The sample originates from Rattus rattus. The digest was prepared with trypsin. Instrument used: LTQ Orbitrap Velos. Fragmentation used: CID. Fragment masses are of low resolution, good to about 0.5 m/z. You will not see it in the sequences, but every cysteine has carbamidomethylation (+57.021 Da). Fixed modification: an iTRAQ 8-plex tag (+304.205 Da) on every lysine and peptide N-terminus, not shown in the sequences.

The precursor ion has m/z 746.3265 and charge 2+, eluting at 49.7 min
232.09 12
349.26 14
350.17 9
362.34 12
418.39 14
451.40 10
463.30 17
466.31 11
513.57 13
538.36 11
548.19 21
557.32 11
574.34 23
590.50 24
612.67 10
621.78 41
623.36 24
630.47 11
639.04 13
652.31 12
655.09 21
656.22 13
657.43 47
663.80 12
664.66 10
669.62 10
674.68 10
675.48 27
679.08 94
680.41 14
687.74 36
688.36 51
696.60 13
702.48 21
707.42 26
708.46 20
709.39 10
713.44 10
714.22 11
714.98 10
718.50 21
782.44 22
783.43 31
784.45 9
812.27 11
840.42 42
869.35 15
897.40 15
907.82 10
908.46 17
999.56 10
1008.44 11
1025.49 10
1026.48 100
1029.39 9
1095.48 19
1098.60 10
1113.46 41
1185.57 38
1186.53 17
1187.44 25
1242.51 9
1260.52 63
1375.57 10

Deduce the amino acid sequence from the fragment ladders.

The 2+ precursor ion, m/z 746.3265, has neutral mass 1490.638 Da.

y ions, from the C-terminus, starting at water plus a proton (19.018):
y2 232.09: +213.07 = a gap that could be G + R, or N + V
y4 466.31: +234.22 = a gap that could be A + Y, or F + S, or H + P, or M(+15.99) + S
y? 652.31: +186.00 = a gap that could be W, or A + D, or E + G, or S + V
y? 812.27: +159.96 = C(+57.02)
y? 869.35: +57.08 = G
y? 1029.39: +160.04 = C(+57.02)
From the final y ion to the full peptide (MH+): 462.26 = a gap that could be A + S, or G + T, after taking off the terminal +304.21

Beginning at a proton (1.007), read the b ions from the N-terminus:
b1 362.34: +361.33 = G with the terminal +304.21
b2 463.30: +100.96 = T
b3 623.36: +160.06 = C(+57.02)
b4 680.41: +57.05 = G
b5 840.42: +160.01 = C(+57.02)
b6 897.40: +56.98 = G
b7 1026.48: +129.08 = E
b8 1113.46: +86.98 = S
b9 1260.52: +147.06 = F
From the end of the b ladder to the whole peptide (MH+, less water): 213.12 = a gap that could be G + R, or N + V

These steps get as far as GTCGCGESF[gap 213.07], leaving the gaps open.

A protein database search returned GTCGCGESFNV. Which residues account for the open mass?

213.07 = NV (calculated 213.111)
Total: 1490.644 Da calculated, 1490.638 Da from the precursor.

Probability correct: 99%
Assigned peaks:
232.09 y(2)
466.31 y(4)
652.31 y(6)
812.27 y(7)
869.35 y(8)
1029.39 y(9)
362.34 b(1)
463.30 b(2)
623.36 b(3)
680.41 b(4)
840.42 b(5)
897.40 b(6)
1026.48 b(7)
1113.46 b(8)
1260.52 b(9)
1008.44 b(7)-H2O
1095.48 b(8)-H2O
1242.51 b(9)-H2O